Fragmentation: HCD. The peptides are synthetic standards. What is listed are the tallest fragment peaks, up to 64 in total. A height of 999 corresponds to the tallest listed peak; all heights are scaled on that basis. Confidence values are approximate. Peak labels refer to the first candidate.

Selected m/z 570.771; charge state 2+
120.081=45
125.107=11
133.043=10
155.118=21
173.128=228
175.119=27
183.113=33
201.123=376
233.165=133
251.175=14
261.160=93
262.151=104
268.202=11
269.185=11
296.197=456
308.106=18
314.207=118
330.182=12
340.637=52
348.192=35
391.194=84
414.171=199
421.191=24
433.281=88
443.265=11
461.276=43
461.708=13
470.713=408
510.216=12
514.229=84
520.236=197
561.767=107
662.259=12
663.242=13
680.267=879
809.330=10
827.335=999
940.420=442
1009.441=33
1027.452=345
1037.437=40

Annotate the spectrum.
{"175.119": "y1", "262.151": "y2", "391.194": "y3", "520.236": "y4", "680.267": "y5", "340.637": "y5²⁺", "827.335": "y6", "414.171": "y6²⁺", "940.420": "y7", "470.713": "y7²⁺", "1027.452": "y8", "514.229": "y8²⁺", "201.123": "b2", "314.207": "b3", "461.276": "b4", "662.259": "y5-H2O", "663.242": "y5-NH3", "809.330": "y6-H2O", "461.708": "y7-H2O²⁺", "1009.441": "y8-H2O", "183.113": "b2-H2O", "296.197": "b3-H2O", "443.265": "b4-H2O", "173.128": "a2", "433.281": "a4", "561.767": "precursor-H2O²⁺", "233.165": "int LF-CO", "261.160": "int LF", "308.106": "int FC[+57.0215]", "330.182": "int SLF-H2O", "348.192": "int SLF", "421.191": "int LFC[+57.0215]", "120.081": "immonium F", "133.043": "immonium C(cam)"}

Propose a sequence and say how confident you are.
- LSLFC[+57.0215]EESR (99%)

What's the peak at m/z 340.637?
The annotation at m/z 340.637 is y5²⁺, which stands for the last 5 residues (CEESR), charge 2+.